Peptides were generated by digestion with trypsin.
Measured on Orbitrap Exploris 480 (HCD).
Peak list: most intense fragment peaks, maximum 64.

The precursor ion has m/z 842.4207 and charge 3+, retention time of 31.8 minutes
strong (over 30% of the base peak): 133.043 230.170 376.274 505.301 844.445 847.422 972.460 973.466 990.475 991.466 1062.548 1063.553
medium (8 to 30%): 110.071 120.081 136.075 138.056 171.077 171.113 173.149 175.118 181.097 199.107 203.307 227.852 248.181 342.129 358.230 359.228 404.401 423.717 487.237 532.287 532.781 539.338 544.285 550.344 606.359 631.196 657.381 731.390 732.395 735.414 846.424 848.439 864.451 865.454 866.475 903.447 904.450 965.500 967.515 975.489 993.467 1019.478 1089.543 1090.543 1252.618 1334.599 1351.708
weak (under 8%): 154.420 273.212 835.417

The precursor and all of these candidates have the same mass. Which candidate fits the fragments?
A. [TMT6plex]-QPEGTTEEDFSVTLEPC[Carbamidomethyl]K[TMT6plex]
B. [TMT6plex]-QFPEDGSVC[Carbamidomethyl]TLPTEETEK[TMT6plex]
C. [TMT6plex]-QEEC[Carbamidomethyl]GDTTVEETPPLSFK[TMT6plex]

Answer: B, [TMT6plex]-QFPEDGSVC[Carbamidomethyl]TLPTEETEK[TMT6plex]. Matching the b and y ions to the spectrum gives 2 for A, 13 for B and 2 for C.

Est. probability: 0.99
Fragment matches: 505.301 (b2) | 230.170 (cleaved tag) | 1062.548 (y7) | 376.274 (y1) | 973.466 (b7-H2O M+1) | 972.460 (b7-H2O) | 847.422 (y5-NH3) | 990.475 (b7) | 133.043 (Imm-C(cam)) | 846.424 (b5) | 735.414 (y4) | 358.230 (b1) | 606.359 (y3) | 731.390 (b4) | 903.447 (b6) | 965.500 (y6) | 865.454 (y5 M+1) | 864.451 (y5) | 1089.543 (b8) | 120.081 (Imm-F) | 423.717 (y5-H2O++) | 342.129 (int(PED))